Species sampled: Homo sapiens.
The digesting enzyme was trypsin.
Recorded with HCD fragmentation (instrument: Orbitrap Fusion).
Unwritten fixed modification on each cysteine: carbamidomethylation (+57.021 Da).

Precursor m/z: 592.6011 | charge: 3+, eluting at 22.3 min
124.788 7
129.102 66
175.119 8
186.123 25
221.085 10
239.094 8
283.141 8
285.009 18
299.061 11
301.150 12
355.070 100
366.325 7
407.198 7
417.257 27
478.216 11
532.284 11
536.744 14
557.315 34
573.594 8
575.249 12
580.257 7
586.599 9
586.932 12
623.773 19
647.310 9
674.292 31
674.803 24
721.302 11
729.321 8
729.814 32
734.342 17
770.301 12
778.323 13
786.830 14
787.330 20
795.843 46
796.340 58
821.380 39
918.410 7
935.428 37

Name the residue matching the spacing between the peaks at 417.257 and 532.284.
It works out to 115.027, which fits aspartate (D) (residue mass 115.027).

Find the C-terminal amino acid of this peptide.
Arginine [R].

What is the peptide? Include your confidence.
GKDQTSSHNSSDDKNR
ID confidence: 99%

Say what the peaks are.
175.12 is y1 | 186.12 is b2 | 283.14 is b3-H2O | 301.15 is b3 | 417.26 is y3 | 478.22 is b9^2 | 532.28 is y4 | 536.74 is y9^2 | 573.59 is y15^3 | 580.26 is y10^2 | 586.60 is prec-H2O^3 | 586.93 is prec-NH3^3 | 623.77 is y11^2 | 647.31 is y5 | 674.29 is y12^2 | 729.32 is y13-H2O^2 | 729.81 is y13-NH3^2 | 734.34 is y6 | 786.83 is y14-H2O^2 | 787.33 is y14-NH3^2 | 795.84 is y14^2 | 796.34 is y14^2 13C | 821.38 is y7